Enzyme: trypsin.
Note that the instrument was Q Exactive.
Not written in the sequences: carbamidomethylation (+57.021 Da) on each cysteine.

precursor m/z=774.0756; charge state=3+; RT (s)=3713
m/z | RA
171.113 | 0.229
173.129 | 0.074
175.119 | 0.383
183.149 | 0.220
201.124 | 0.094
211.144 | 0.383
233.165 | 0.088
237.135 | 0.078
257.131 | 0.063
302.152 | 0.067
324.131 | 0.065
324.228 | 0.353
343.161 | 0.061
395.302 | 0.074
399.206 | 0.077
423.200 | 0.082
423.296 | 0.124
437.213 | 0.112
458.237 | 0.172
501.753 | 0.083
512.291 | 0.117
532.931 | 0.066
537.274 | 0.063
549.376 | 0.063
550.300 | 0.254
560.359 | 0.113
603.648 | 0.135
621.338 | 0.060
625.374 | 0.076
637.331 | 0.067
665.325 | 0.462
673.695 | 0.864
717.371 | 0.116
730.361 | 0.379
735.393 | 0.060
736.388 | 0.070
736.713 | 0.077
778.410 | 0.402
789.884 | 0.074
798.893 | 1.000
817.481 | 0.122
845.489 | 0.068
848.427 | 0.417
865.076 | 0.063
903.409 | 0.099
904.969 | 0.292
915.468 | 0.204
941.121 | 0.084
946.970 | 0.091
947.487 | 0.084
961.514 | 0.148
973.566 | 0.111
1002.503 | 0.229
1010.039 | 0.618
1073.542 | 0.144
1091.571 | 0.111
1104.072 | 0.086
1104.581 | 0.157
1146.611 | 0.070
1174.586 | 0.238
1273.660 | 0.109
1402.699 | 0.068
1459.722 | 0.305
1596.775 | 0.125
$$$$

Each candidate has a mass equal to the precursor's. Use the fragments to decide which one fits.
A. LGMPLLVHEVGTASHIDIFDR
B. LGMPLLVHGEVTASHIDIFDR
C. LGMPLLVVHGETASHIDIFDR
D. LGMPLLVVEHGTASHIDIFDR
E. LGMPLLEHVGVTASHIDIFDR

The answer is LGMPLLVHGEVTASHIDIFDR, option B.

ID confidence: high, 99%
Assigned peaks: 175.12: y1+, 437.21: y3+, 550.30: y4+, 665.33: y5+, 778.41: y6+, 915.47: y7+, 458.24: y7++, 1002.50: y8+, 501.75: y8++, 1073.54: y9+, 537.27: y9++, 1174.59: y10+, 1273.66: y11+, 637.33: y11++, 1402.70: y12+, 1459.72: y13+, 730.36: y13++, 1596.78: y14+, 798.89: y14++, 848.43: y15++, 904.97: y16++, 961.51: y17++, 1010.04: y18++, 673.70: y18+++, 717.37: y19+++, 1104.07: y20++, 736.39: y20+++, 171.11: b2+, 302.15: b3+, 399.21: b4+, 512.29: b5+, 625.37: b6+, 789.88: y14-H2O++, 173.13: internal-VT-CO, 183.15: internal-PL-CO, 201.12: internal-VT, 211.14: internal-PL, 237.14: internal-VH, 324.13: internal-HGE, 324.23: internal-PLL, 423.20: internal-VHGE, 423.30: internal-PLLV, 560.36: internal-PLLVH, 736.71: y20+++ 13C, 1104.58: y20++ 13C